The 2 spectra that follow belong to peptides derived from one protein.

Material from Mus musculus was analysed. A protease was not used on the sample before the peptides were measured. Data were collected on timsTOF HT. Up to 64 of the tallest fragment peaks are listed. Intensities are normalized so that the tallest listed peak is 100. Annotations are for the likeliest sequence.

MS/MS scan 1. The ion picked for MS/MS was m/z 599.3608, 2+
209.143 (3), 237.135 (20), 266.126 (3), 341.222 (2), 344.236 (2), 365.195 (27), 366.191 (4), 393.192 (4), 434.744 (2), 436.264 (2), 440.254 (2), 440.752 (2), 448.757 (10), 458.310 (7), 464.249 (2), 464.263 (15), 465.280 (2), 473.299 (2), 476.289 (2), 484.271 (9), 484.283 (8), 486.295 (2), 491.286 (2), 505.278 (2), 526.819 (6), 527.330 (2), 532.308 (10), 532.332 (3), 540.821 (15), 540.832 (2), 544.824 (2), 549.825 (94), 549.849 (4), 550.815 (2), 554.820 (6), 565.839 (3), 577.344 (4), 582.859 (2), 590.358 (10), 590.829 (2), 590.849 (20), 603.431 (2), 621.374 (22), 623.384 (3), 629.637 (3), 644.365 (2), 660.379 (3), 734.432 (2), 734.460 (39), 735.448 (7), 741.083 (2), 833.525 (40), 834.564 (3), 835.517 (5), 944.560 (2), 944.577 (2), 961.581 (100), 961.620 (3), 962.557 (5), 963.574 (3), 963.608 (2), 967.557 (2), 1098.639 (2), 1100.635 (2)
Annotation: 458.310 = y4; 621.374 = y5 +Y; 734.460 = y6 +L; 833.525 = y7 +V; 961.581 = y8 +Q; 1098.639 = y9 +H; 549.825 = y9^2; 237.135 = b2 +VH; 365.195 = b3 +Q; 464.263 = b4 +V; 577.344 = b5 +L; 448.757 = b7^2 +YR; 967.557 = b8 +A; 484.283 = b8^2; 540.821 = b9^2 +L; 944.560 = y8-17; 440.254 = b7-17^2; 532.308 = b9-17^2; 209.143 = a2; 436.264 = a4; 590.358 = precursor-18^2; 590.849 = precursor-17^2; 266.126 = int. HQ; 440.752 = b7-17^2 13C
Sequences that fit: {"VHQVLYRALV": "99%"}

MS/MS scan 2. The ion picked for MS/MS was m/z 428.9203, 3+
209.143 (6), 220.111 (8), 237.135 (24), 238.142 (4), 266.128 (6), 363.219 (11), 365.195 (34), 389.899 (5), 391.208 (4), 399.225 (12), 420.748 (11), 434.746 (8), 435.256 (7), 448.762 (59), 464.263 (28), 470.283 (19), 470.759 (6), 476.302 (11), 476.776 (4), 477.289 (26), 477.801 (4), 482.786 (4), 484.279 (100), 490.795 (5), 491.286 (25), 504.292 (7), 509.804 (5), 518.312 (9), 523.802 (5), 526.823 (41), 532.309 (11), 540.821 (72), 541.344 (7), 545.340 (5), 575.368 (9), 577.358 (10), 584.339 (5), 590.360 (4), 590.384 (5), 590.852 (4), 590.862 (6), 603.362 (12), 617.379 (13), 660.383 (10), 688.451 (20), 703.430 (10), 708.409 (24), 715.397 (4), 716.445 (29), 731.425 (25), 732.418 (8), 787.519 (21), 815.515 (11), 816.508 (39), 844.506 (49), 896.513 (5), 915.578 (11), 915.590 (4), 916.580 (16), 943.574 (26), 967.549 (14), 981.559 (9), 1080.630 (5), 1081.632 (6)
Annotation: 545.340 = y5; 708.409 = y6 +Y; 237.135 = b2 +VH; 365.195 = b3 +Q; 464.263 = b4 +V; 896.513 = b7 +LYR; 448.762 = b7^2; 967.549 = b8 +A; 484.279 = b8^2; 1080.630 = b9 +L; 540.821 = b9^2; 590.360 = b10^2 +V; 584.339 = y10-18^2; 532.309 = b9-17^2; 209.143 = a2; 391.208 = int. YRA; 504.292 = int. LYRA; 238.142 = b2 13C; 1081.632 = b9 13C
Sequences that fit: {"VHQVLYRALVS": "99%"}

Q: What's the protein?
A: Thiosulfate sulfurtransferase (Tst, P52196).

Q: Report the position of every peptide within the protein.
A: VHQVLYRALV (2-11), VHQVLYRALVS (2-12).

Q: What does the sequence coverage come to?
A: 11 of the 297 residues, or 4%.